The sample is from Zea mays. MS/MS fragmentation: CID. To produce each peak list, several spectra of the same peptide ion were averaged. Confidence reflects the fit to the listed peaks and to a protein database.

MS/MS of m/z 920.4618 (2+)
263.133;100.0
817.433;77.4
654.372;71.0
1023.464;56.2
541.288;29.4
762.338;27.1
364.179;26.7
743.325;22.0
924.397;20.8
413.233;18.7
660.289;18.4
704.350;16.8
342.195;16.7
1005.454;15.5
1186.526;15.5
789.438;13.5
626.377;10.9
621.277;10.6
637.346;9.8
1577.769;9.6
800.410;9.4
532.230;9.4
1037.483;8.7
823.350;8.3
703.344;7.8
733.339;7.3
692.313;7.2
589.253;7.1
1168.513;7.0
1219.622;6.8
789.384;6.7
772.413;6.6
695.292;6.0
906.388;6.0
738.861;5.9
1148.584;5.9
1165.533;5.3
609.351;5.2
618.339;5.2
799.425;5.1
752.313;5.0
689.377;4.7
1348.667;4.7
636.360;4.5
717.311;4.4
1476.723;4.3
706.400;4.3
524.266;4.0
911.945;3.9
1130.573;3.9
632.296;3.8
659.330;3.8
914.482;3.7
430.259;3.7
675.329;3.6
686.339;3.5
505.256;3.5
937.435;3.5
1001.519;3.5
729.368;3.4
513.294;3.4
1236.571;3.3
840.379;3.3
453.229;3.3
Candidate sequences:
  DLLAQLYPSFAEGATPF | 0.99
Modifications: none
Elemental formula: C87H126N18O26
Theoretical neutral mass: 1838.9091 Da
Peak annotations: 263.133 y2, 342.195 b3, 364.179 y3, 413.233 b4, 513.294 a5, 524.266 b5-NH3, 532.230 int. PSFAE, 541.288 b5, 589.253 int. PSFAEG, 621.277 y6, 626.377 a6, 636.360 b6-H2O, 637.346 b6-NH3, 654.372 b6, 692.313 y7, 789.438 a7, 799.425 b7-H2O, 800.410 b7-NH3, 817.433 b7, 911.945 prec-NH3²⁺, 914.482 b8, 1001.519 b9, 1005.454 y10-H2O, 1023.464 y10, 1130.573 b10-H2O, 1148.584 b10, 1168.513 y11-H2O, 1186.526 y11, 1219.622 b11, 1348.667 b12, 1476.723 b14, 1577.769 b15